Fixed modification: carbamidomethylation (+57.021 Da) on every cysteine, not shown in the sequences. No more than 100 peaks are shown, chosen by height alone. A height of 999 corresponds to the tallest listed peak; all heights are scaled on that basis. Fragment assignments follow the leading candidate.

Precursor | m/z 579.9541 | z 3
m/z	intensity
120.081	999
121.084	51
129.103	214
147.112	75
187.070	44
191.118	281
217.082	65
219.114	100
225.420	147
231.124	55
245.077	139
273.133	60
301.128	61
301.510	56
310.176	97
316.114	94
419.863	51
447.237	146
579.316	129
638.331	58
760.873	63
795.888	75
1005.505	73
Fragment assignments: 147.112 -> y1 +K; 310.176 -> y2 +Y; 447.237 -> y3 +H; 1005.505 -> y8; 638.331 -> y11^2+ +AAK; 795.888 -> y14^2+ +ADE; 219.114 -> b2 +FA; 129.103 -> y1-H2O; 191.118 -> a2; 187.070 -> int AD; 217.082 -> int DE-CO; 245.077 -> int DE; 273.133 -> int HY-CO; 301.128 -> int HY; 316.114 -> int ADE; 120.081 -> imm(F); 121.084 -> imm(F) M+1
Peptide: FADEAAKDDSIKHYK (0.99)
Mods: none; Formula: C77H116N20O26; Share of listed intensity explained: 84%; Order not fixed by the main ion series: D3-E4, A5-K7, D8-K12

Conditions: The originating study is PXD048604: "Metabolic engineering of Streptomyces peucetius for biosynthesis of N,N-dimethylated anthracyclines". Sample origin: Streptomyces peucetius subsp. caesius. Digestion protease: trypsin. The mass spectrometer used was Q Exactive HF, with HCD as the fragmentation method.